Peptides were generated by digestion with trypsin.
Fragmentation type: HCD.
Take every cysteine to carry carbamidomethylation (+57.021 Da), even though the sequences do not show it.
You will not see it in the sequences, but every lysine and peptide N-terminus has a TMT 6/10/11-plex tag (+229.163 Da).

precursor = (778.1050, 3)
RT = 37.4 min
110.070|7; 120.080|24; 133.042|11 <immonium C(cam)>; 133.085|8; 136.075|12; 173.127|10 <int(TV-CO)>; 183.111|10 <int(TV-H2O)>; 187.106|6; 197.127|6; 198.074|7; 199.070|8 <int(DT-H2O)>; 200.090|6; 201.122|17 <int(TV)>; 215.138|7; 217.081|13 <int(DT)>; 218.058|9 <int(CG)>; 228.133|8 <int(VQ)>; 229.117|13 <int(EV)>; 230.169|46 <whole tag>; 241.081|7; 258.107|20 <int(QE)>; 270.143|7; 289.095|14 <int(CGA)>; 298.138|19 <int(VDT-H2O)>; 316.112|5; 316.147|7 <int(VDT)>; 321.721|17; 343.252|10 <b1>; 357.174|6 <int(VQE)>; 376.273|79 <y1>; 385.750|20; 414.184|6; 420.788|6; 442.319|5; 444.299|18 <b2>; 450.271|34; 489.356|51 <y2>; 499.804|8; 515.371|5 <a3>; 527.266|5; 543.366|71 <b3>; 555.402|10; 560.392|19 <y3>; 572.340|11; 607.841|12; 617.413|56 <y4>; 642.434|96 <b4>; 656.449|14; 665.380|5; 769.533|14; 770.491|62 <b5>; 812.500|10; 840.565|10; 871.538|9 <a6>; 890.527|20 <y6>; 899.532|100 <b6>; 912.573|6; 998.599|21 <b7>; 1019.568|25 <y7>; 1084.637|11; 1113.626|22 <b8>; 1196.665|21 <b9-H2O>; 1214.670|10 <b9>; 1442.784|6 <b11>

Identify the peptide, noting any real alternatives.
ITVVQEVDTVEICGALK
How sure: near certain, 99%
Close rivals: -

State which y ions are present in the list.
y1, y2, y3, y4, y6 and y7.

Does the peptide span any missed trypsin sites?
Missed sites: 0.

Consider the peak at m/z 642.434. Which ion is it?
The ion b4 gives the peak at m/z 642.434; it corresponds to the first 4 residues (ITVV), charge 1+.

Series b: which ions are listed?
b1, b2, b3, b4, b5, b6, b7, b8, b9 and b11.